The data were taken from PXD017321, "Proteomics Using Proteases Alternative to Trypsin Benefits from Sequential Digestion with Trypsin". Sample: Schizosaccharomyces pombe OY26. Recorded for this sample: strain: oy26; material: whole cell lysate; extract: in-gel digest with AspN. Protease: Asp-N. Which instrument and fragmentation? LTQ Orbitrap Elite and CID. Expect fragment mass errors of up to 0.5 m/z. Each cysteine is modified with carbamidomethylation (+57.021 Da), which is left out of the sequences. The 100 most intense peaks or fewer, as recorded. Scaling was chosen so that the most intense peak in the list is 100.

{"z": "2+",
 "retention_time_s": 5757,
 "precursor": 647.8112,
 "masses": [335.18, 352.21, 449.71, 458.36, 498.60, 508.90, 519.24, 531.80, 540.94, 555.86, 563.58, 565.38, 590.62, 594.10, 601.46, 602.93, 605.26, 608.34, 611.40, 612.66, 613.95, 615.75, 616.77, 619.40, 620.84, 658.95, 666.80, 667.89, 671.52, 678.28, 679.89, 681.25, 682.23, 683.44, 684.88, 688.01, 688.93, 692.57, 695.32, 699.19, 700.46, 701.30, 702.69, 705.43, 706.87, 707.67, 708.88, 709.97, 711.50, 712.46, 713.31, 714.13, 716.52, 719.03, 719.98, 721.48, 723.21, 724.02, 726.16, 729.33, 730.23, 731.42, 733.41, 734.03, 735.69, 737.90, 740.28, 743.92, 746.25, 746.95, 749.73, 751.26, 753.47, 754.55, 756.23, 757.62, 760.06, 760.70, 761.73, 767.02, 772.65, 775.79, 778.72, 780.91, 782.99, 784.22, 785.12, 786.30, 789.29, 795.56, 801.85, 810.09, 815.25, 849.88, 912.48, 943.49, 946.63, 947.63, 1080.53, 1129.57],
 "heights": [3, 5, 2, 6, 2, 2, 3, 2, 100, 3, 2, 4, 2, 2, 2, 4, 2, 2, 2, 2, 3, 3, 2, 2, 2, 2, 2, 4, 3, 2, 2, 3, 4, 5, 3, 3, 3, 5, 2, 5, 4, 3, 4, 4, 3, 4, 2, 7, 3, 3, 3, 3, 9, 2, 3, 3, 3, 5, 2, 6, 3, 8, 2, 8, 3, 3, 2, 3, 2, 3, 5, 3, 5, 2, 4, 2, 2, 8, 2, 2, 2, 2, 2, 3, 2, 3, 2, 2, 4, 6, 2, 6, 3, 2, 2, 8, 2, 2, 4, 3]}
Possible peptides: {"DVPAGEM[+15.9949]VKWF": "secure, 99%"}
Modifications: oxidation on M7 | Formula: C60H87N13O17S | Intensity explained: 31% | Bonds covered: 5 of 10 | Protein match: Probable 5-methyltetrahydropteroyltriglutamate--homocysteine methyltransferase (met26, Q9UT19) | Position in protein: 113-123
Explained peaks:
- 352.21: y2
- 912.48: y7
- 1080.53: y9
- 540.94: y9^2
- 716.52: b7
- 943.49: b9
- 1129.57: b10